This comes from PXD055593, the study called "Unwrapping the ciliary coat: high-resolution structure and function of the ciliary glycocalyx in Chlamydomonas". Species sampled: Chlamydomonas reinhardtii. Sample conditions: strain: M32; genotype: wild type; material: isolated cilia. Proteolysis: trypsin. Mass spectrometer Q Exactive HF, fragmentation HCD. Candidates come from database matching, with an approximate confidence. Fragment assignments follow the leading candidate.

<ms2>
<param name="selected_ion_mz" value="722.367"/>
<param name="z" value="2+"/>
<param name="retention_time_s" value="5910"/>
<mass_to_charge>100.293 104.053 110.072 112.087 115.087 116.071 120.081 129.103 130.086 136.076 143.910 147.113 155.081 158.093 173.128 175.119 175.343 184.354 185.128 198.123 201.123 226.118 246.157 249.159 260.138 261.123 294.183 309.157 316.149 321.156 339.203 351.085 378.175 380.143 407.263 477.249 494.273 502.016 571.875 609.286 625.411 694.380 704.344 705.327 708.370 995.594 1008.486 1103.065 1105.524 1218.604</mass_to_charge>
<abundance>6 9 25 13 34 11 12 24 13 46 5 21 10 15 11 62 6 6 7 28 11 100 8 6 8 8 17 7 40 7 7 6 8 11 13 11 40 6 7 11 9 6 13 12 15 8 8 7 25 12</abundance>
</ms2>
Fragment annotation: y1 +R (175.12); y4 +VGY (494.27); y6 +VD (708.37); y9 +NAD (1008.49); y10 +P (1105.52); y11 +L (1218.60); b2 +PQ (226.12); b3 +L (339.20); y1-NH3 (158.09); y2-NH3 (321.16); y3-NH3 (378.18); y4-NH3 (477.25); a2 (198.12); Imm-R-NH3 (112.09); Imm-Y (136.08)
Candidate: PQLPNADVDVGYR
Estimated confidence: very strong, 99%
PTMs: none | Calculated monoisotopic mass: 1442.7154 Da | Share of listed intensity explained: 49% | Bonds covered: 6 of 12 | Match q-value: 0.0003 | Order not shown by the fragments: P1-Q2, N5-D7, V8-D9, V10-Y12